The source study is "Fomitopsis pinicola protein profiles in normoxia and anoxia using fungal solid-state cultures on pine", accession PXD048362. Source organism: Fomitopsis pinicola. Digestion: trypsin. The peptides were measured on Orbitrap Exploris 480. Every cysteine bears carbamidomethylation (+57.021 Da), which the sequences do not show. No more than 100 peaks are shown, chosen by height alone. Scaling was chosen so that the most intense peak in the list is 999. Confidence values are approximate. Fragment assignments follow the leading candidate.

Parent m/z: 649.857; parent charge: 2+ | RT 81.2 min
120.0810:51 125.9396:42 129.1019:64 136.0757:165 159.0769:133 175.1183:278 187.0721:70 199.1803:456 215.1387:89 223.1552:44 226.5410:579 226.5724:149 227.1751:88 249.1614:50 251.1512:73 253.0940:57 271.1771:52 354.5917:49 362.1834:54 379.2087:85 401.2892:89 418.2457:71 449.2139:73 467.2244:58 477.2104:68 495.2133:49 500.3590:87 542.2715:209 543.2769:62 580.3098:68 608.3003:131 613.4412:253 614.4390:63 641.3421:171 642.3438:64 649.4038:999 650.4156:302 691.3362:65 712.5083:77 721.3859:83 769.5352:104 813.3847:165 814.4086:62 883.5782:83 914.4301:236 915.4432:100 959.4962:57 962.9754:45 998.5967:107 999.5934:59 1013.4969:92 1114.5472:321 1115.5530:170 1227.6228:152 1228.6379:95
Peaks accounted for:
159.0769	a2
175.1183	y1
187.0721	b2
271.1771	y2-NH3
401.2892	y3
500.3590	y4
613.4412	y5
614.4390	y5 M+1
641.3421	prec-NH3^2
712.5083	y6
769.5352	y7
883.5782	y8
998.5967	y9
999.5934	y9 M+1
Rank 1: DANDNGVLVLLR
Match confidence: 0.99
Modifications: none
Chemical formula: C55H95N17O19
Calculated monoisotopic mass: 1297.6990 Da
Bonds covered: 9 of 11
Order not shown by the fragments: D1-A2